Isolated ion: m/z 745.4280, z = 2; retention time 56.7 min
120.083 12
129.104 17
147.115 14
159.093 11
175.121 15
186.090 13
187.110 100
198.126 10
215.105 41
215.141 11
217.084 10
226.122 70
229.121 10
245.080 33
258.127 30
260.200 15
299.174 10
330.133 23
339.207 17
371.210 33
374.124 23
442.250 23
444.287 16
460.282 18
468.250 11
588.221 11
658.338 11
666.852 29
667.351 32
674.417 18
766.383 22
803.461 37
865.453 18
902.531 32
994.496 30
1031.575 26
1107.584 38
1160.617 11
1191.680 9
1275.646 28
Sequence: NAITYLQELPSIK
Match probability: 75%
Close rivals: something unlisted (prob. 25%)
Identified fragments:
120.083 12 ?
129.104 17 y(1)-H2O
147.115 14 y(1)
159.093 11 ?
175.121 15 ?
186.090 13 b(2)
187.110 100 ?
198.126 10 ?
215.105 41 ?
215.141 11 ?
217.084 10 ?
226.122 70 ?
229.121 10 ?
245.080 33 ?
258.127 30 ?
260.200 15 y(2)
299.174 10 b(3)
330.133 23 ?
339.207 17 ?
371.210 33 ?
374.124 23 ?
442.250 23 ?
444.287 16 y(4)
460.282 18 ?
468.250 11 ?
588.221 11 ?
658.338 11 ?
666.852 29 ?
667.351 32 ?
674.417 18 ?
766.383 22 ?
803.461 37 ?
865.453 18 ?
902.531 32 ?
994.496 30 ?
1031.575 26 ?
1107.584 38 ?
1160.617 11 ?
1191.680 9 y(10)
1275.646 28 ?

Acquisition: Sample details: material: bacterial cells; medium: meat simulation medium; time: exponential growth phase. Digestion of the proteins employed trypsin. Run on Q Exactive HF-X, fragmented with HCD.